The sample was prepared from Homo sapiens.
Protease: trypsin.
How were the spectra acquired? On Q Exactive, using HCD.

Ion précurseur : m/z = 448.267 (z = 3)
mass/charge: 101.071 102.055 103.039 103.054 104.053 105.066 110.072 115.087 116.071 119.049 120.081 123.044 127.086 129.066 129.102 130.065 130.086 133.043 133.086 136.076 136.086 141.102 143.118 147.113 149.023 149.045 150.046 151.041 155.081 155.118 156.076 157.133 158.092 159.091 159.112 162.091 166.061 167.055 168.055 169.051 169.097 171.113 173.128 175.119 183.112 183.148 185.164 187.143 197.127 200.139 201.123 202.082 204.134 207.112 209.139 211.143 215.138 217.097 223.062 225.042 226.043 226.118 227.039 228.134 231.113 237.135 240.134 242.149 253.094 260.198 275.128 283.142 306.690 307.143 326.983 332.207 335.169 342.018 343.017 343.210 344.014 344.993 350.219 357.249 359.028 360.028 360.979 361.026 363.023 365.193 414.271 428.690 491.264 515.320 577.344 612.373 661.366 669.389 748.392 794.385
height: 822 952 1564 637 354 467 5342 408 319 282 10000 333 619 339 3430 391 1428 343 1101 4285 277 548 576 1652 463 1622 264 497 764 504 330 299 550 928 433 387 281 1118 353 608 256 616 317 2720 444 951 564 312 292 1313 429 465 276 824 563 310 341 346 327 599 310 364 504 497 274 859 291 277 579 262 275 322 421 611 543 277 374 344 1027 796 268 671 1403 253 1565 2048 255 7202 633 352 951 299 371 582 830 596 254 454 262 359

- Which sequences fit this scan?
  LVHVAGPGPTGPIK
Match probability: 99%
Alternatives: nothing close

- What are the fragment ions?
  [(110.07, "immonium H"), (129.10, "y1-H2O"), (147.11, "y1"), (130.09, "y1-NH3"), (350.22, "b3"), (414.27, "y4"), (577.34, "b6"), (612.37, "y6"), (515.32, "y5"), (185.16, "a2"), (669.39, "y7"), (306.69, "y6²⁺"), (332.21, "b3-H2O"), (260.20, "y2"), (357.25, "y3")]

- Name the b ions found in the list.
  b3 and b6.

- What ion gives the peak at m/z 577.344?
  The signal at m/z 577.344 corresponds to b6, namely the first 6 residues (LVHVAG), charge 1+.

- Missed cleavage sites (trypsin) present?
  Zero missed sites.